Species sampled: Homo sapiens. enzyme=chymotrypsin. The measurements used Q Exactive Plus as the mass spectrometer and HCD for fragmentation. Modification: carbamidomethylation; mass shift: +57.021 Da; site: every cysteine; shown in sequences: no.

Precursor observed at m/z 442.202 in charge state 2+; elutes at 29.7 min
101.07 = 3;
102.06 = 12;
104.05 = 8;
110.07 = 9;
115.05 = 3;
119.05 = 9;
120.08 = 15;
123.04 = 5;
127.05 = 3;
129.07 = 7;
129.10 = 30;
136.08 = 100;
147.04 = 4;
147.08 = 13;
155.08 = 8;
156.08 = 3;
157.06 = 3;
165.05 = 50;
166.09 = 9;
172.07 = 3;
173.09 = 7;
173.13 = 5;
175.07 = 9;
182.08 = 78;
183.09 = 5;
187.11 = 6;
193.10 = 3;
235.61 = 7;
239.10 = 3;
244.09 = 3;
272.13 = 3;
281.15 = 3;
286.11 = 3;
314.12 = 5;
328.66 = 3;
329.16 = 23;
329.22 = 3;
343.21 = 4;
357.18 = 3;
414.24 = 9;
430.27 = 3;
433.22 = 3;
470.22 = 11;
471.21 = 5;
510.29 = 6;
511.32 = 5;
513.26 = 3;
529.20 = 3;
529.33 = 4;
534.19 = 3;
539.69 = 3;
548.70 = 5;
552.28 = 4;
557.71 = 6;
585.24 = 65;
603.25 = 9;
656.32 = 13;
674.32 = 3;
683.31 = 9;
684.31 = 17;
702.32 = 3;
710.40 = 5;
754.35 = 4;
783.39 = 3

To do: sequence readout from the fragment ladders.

The 2+ precursor at m/z 442.202 corresponds to a neutral mass of 882.389 Da.

y series, C-terminal residue first, counted from water plus a proton (19.018):
y1 182.08: +163.06 = Y
y2 281.15: +99.07 = V
y4 552.28: +271.13 = a gap (could be D + R, in either order)
y5 683.31: +131.03 = M
y6 754.35: +71.04 = A
Whole peptide (MH+) minus the last y ion: 129.05 = E

b-ion series, N-terminus onward, starting at 1.007 (a proton):
b? 603.25: +602.24 = an unresolved gap
b? 702.32: +99.07 = V
Last b ion to whole peptide (MH+, less water): 163.07 = Y

From these steps alone: EAM(271.13 Da)VY.

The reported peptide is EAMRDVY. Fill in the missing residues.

271.13 = RD (calculated 271.128)
Calculated mass 882.391 Da; observed 882.389 Da.

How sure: firm, 98%
What each peak is: 102.06 [a1]; 104.05 [immonium M]; 136.08 [immonium Y]; 173.09 [a2]; 182.08 [y1]; 235.61 [b4-H2O^2+]; 272.13 [int(RD)]; 281.15 [y2]; 314.12 [b3-H2O]; 470.22 [b4-H2O]; 552.28 [y4]; 585.24 [b5-H2O]; 603.25 [b5]; 674.32 [a6]; 683.31 [y5]; 684.31 [b6-H2O]; 702.32 [b6]; 754.35 [y6]